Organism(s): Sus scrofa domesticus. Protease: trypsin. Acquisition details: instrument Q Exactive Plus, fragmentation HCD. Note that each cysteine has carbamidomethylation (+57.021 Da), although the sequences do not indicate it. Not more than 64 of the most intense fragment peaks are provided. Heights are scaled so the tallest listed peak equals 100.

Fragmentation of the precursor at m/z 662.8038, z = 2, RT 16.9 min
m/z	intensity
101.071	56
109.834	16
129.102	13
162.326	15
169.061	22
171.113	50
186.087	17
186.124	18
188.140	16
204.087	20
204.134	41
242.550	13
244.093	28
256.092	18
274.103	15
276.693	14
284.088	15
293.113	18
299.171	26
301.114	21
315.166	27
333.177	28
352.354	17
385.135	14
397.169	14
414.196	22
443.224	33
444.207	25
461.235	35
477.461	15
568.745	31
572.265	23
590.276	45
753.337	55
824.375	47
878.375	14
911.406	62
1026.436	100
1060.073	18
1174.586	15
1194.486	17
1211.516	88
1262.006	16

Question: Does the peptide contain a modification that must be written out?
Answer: No, there is none to report.

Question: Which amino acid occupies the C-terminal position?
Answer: Lysine (K).

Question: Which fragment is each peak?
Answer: 101.071 imm Q, 129.102 y1-H2O+, 171.113 b2+, 186.087 int(GQ), 186.124 y2-H2O+, 204.134 y2+, 244.093 int(QD), 256.092 int(DSA-H2O), 274.103 int(DSA), 293.113 int(YE), 299.171 b3+, 301.114 int(GQD), 315.166 y3-H2O+, 333.177 y3+, 397.169 b4-NH3+, 414.196 b4+, 443.224 y4-H2O+, 444.207 y4-NH3+, 461.235 y4+, 568.745 y10-H2O++, 572.265 b6+, 590.276 y5+, 753.337 y6+, 824.375 y7+, 911.406 y8+, 1026.436 y9+, 1194.486 y11-NH3+, 1211.516 y11+

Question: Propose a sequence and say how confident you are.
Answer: IGQDSAYEQEGK (high)

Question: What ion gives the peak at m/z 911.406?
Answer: m/z: 911.406 | Ion: y8+ | Description: the last 8 residues (SAYEQEGK), charge 1+

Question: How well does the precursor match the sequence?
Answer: Against the calculated m/z of 662.8044, the error is -0.9 ppm.

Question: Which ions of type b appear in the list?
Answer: b2, b3, b4 and b6.

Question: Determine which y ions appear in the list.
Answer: y2, y3, y4, y5, y6, y7, y8, y9 and y11.